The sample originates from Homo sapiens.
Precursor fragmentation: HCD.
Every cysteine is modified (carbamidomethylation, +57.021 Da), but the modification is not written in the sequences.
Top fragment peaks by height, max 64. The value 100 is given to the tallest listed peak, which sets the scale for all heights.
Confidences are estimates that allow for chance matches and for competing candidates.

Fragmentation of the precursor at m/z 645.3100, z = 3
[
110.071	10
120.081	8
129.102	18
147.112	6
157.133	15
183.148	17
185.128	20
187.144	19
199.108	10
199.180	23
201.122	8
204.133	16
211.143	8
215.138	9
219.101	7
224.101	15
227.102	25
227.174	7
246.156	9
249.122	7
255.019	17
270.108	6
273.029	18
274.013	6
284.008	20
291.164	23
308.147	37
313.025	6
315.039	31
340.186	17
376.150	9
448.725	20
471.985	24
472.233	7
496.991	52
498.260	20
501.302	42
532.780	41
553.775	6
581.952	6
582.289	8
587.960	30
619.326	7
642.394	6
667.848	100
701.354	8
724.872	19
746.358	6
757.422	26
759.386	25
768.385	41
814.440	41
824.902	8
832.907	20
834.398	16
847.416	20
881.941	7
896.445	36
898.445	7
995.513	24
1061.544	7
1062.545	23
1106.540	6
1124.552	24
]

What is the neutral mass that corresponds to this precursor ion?
1932.908 Da, where the mass equals 3 times (m/z − 1.00728).

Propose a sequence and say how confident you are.
DGPESNPLEVHEEPLSGK
Posterior probability: 99%

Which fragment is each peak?
110.071 immonium H
129.102 y1-18
147.112 y1
204.133 y2
270.108 b3
291.164 y3
340.186 internal-PLE
448.725 y8(2+)
498.260 y9(2+)
501.302 y5
553.775 y10-18(2+)
587.960 y16(3+)
619.326 y11(2+)
667.848 y12(2+)
724.872 y13(2+)
759.386 y7
768.385 y14(2+)
832.907 y15(2+)
896.445 y8
995.513 y9
1106.540 y10-18
1124.552 y10